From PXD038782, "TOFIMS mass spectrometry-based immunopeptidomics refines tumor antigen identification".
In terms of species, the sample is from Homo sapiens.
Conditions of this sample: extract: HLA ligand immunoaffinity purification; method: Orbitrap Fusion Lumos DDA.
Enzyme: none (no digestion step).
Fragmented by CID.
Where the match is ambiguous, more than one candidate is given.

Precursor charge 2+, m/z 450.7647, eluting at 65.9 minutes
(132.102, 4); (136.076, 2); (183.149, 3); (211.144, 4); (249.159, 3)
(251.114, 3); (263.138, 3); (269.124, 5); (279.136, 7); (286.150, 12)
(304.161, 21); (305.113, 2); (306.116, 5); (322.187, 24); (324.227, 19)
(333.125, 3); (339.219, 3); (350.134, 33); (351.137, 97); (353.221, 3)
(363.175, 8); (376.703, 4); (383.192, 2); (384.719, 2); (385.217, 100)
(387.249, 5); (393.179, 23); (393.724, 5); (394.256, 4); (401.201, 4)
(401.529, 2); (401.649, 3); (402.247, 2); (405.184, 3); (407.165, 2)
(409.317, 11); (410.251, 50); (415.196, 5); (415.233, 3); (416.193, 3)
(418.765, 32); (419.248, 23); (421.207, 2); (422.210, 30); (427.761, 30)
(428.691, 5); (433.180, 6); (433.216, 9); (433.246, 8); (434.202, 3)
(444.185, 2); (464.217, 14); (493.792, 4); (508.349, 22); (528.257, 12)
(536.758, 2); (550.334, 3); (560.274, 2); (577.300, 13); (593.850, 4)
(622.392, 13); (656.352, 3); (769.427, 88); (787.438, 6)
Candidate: LPIIANM[Oxidation]I
Reliability: 99%
Mods: oxidation on M7 | Chemical formula: C41H73N9O11S | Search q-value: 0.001 | Protein: Armadillo repeat-containing X-linked protein 2 (ARMCX2, Q7L311) | Protein's organism: Homo sapiens | Observed mass: 899.515 Da
Peak annotations: 132.102 y1; 183.149 a2; 211.144 b2; 279.136 y2; 324.227 b3; 333.125 ANM[Oxidation] internal; 393.179 y3; 418.765 parent-CH4SO^2; 464.217 y4; 508.349 b5; 560.274 y5-NH3; 577.300 y5; 622.392 b6; 769.427 b7; 787.438 y7